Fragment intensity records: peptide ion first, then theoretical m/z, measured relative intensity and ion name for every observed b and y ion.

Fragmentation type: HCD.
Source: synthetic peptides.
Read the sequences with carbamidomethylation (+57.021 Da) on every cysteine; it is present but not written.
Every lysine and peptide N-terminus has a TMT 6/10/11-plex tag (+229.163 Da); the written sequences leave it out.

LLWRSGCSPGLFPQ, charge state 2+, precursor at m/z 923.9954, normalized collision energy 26
147.076 [3] [y_1] 244.129 [75] [y_2]
343.254 [7] [b_1] 391.198 [18] [y_3]
456.338 [5] [b_2] 595.321 [2] [b_8++]
642.418 [2] [b_3] 658.356 [8] [y_6]
672.358 [2] [b_10++] 728.900 [27] [b_11++]
745.388 [1] [y_7] 798.519 [2] [b_4]
802.434 [100] [b_12++] 850.961 [7] [b_13++]
1102.603 [1] [b_7] 1189.635 [5] [b_8]
1205.573 [2] [y_11] 1391.652 [2] [y_12]
1456.793 [5] [b_11] 1504.737 [2] [y_13]
1603.862 [13] [b_12]

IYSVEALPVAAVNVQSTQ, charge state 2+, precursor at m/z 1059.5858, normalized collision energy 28
147.076 [5] [y_1] 248.124 [6] [y_2]
335.156 [4] [y_3] 343.254 [4] [b_1]
463.215 [16] [y_4] 562.283 [4] [y_5]
676.326 [8] [y_6] 692.418 [4] [b_4]
775.394 [4] [y_7] 821.461 [11] [b_5]
892.498 [32] [b_6] 917.469 [3] [y_9]
1005.582 [100] [b_7] 1102.635 [3] [b_8]
1113.590 [16] [y_11] 1201.703 [14] [b_9]
1272.740 [10] [b_10] 1343.777 [12] [b_11]
1442.846 [12] [b_12] 1655.957 [7] [b_14]

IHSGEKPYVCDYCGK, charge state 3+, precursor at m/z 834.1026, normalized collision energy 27
343.254 [100] [b_1] 376.276 [15] [y_1]
433.297 [30] [y_2] 480.313 [40] [b_2]
555.837 [95] [b_6++] 567.345 [16] [b_3]
593.328 [31] [y_3] 604.364 [8] [b_7++]
685.895 [38] [b_8++] 735.429 [61] [b_9++]
753.409 [23] [b_5] 756.391 [83] [y_4]
815.445 [29] [b_10++] 871.418 [20] [y_5]
872.958 [87] [b_11++] 874.449 [45] [y_10++]
967.481 [19] [y_12++] 1010.997 [20] [y_13++]
1031.449 [31] [y_6] 1079.527 [35] [y_14++]
1130.517 [9] [y_7] 1390.633 [15] [y_9]

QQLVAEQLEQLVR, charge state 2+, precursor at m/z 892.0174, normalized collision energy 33
175.119 [76] [y_1] 274.187 [9] [y_2]
358.229 [100] [b_1] 387.271 [8] [y_3]
486.287 [71] [b_2] 515.330 [44] [y_4]
599.371 [66] [b_3] 644.373 [8] [y_5]
698.440 [63] [b_4] 757.457 [17] [y_6]
769.477 [27] [b_5] 885.515 [28] [y_7]
898.520 [26] [b_6] 1014.558 [12] [y_8]
1026.578 [15] [b_7] 1085.595 [32] [y_9]
1139.662 [7] [b_8] 1184.663 [20] [y_10]
1268.705 [11] [b_9] 1297.747 [12] [y_11]
1425.806 [13] [y_12] 1509.847 [2] [b_11]
1608.916 [2] [b_12]

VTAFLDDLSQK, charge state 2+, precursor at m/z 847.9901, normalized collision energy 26
329.239 [100] [b_1] 376.276 [46] [y_1]
430.286 [37] [b_2] 501.323 [49] [b_3]
504.334 [23] [y_2] 591.366 [35] [y_3]
597.832 [1] [y_8++] 648.392 [42] [b_4]
683.874 [1] [y_10++] 704.450 [82] [y_4]
761.476 [30] [b_5] 819.477 [71] [y_5]
876.503 [56] [b_6] 934.504 [32] [y_6]
991.530 [56] [b_7] 1047.588 [24] [y_7]
1104.614 [12] [b_8] 1191.646 [8] [b_9]
1194.657 [21] [y_8] 1265.694 [14] [y_9]
1319.704 [6] [b_10] 1366.742 [41] [y_10]